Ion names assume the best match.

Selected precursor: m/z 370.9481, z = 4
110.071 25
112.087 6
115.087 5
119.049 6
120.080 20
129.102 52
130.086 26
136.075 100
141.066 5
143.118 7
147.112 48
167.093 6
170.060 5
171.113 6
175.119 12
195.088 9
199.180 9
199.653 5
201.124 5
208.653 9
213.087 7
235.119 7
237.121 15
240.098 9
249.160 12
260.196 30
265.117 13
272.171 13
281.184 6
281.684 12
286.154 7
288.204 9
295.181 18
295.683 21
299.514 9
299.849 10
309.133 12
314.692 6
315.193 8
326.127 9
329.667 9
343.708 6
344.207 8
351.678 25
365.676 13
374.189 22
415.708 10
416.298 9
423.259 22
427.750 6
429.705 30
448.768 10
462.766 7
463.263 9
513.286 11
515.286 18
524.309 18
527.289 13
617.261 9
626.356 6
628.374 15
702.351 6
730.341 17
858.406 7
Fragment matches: immonium H 110.07; y1-H2O 129.10; y1-NH3 130.09; immonium Y 136.08; int. GL-CO 143.12; y1 147.11; int. GH-CO 167.09; int. GL 171.11; int. GH 195.09; int. VT 201.12; int. HP 235.12; int. TY-CO 237.12; y2 260.20; int. TY 265.12; b6++ 309.13; b3 326.13; b7++ 365.68; y3 423.26; b8++ 429.71; y4 524.31; b6 617.26; a7 702.35; b7 730.34; b8 858.41
Putative IDs:
1. MGHPHGLQVTYLK, 0.99
Mods: none | Precursor mass error: -1.6 ppm | Intensity explained: 54% | Bonds covered: 8 of 12 | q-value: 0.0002 | Organism: Mus musculus | Precursor neutral mass: 1479.763 Da | Order not shown by the fragments: M1-H3, P4-G6

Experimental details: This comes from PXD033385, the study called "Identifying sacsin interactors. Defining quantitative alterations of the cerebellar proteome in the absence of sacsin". Species in the dataset: Homo sapiens and Mus musculus. The sample: strain: C57BL/6; material: cerebellum; genotype: wild type; extract: whole tissue lysate (8 M urea); method: Orbitrap Exploris 480. Proteolysis was carried out with trypsin. Fragmentation technique: HCD.